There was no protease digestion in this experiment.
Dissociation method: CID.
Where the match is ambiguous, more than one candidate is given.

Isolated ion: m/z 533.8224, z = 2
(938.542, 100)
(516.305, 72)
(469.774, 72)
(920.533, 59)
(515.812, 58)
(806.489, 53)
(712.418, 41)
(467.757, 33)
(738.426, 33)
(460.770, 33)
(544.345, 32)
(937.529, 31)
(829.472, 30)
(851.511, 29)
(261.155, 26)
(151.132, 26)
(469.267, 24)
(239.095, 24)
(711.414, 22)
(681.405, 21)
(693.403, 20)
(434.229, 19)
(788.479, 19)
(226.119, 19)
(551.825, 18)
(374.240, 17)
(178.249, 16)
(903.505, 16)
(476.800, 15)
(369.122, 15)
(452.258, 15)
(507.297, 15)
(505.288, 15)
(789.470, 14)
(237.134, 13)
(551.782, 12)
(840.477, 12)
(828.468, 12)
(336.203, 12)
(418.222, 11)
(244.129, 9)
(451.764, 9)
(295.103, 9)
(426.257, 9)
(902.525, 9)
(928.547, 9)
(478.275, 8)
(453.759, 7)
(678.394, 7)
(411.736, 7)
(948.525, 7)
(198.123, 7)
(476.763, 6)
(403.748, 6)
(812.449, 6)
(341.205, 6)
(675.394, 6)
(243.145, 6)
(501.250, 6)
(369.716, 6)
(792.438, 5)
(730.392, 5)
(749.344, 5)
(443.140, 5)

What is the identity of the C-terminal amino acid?
That is lysine (K).

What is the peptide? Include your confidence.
{"KSLGHGLINK": "99%"}

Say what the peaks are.
261.155 y2 +NK, 374.240 y3 +I, 544.345 y5 +GL, 681.405 y6 +H, 341.205 y6 2+, 738.426 y7 +G, 369.716 y7 2+, 851.511 y8 +L, 426.257 y8 2+, 938.542 y9 +S, 469.774 y9 2+, 693.403 b7, 806.489 b8 +I, 403.748 b8 2+, 920.533 b9 +N, 460.770 b9 2+, 243.145 y2-H2O, 244.129 y2-NH3, 198.123 b2-H2O, 505.288 b5-H2O, 675.394 b7-H2O, 788.479 b8-H2O, 902.525 b9-H2O, 903.505 b9-NH3, 451.764 b9-H2O 2+, 452.258 b9-NH3 2+

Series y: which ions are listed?
y2, y3, y5, y6, y7, y8 and y9.

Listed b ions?
b7, b8 and b9.

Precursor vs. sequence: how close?
+0.7 ppm, based on a calculated m/z of 533.8220.

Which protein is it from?
WD repeat-containing protein 36 (WDR36, Q8NI36), residues 360 to 369.